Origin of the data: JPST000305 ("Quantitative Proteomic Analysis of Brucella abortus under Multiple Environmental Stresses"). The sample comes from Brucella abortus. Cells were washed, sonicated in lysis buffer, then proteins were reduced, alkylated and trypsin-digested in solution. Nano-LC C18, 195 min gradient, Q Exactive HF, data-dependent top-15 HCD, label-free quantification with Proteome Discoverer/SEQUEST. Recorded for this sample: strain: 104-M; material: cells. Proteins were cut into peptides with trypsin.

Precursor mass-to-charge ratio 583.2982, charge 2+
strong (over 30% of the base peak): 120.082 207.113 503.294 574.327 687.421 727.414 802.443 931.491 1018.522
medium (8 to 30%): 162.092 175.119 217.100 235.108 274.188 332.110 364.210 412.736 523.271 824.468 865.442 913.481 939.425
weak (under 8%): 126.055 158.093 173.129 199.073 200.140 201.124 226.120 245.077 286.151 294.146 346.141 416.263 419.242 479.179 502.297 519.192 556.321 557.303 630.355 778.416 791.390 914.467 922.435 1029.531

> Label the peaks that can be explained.
y1 (175.119), y3 (416.263), y4 (503.294), y5 (574.327), y6 (687.421), y7 (802.443), y8 (931.491), y9 (1018.522), b2 (235.108), b4 (479.179), y1-NH3 (158.093), y2-NH3 (286.151), y5-H2O (556.321), y5-NH3 (557.303), y8-H2O (913.481), y8-NH3 (914.467), b2-H2O (217.100), b3-H2O (346.141), a2 (207.113), SL-CO internal (173.129), SL internal (201.124), ED internal (245.077), SED internal (332.110), immonium F (120.082)

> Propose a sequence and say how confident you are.
FSEDLASLQR [99%]
Probably mixed in: YDKEIAAMPPQVEVR [z=3] - y2 (274.188), y4 (502.297), y5 (630.355), y6 (727.414), y7 (824.468), b8 (922.435)